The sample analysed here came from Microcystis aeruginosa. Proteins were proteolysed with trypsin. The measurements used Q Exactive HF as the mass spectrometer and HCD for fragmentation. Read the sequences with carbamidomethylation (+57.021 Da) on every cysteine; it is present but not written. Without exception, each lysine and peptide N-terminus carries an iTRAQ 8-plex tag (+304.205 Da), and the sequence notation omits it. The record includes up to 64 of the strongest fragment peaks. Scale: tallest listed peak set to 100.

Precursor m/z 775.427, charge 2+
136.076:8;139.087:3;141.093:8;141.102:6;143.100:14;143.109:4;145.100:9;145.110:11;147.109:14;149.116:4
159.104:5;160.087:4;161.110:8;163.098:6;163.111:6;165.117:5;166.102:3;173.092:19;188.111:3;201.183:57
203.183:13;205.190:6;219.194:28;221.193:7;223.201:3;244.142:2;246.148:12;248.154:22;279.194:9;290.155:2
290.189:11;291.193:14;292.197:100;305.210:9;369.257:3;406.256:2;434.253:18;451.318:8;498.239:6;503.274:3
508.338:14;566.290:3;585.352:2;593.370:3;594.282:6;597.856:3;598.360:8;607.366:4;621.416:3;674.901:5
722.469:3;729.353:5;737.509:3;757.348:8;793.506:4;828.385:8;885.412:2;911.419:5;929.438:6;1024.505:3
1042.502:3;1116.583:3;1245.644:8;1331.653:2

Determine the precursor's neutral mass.
1548.839 Da [(m/z − 1.00728) × 2].

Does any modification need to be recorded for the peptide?
No, nothing to report.

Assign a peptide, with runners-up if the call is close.
ECYATIGK - 99%

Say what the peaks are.
136.076  Imm-Y
305.210  cleaved tag
406.256  a1
434.253  b1
451.318  y1
508.338  y2
566.290  a2
594.282  b2
621.416  y3
722.469  y4
729.353  a3
757.348  b3
793.506  y5
828.385  b4
911.419  b5-18
929.438  b5
1024.505  b6-18
1042.502  b6

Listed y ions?
y1, y2, y3, y4 and y5.

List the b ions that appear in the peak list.
b1, b2, b3, b4, b5 and b6.

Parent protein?
Large ribosomal subunit protein uL2 (rplB, B0JI00), residues 187 to 194.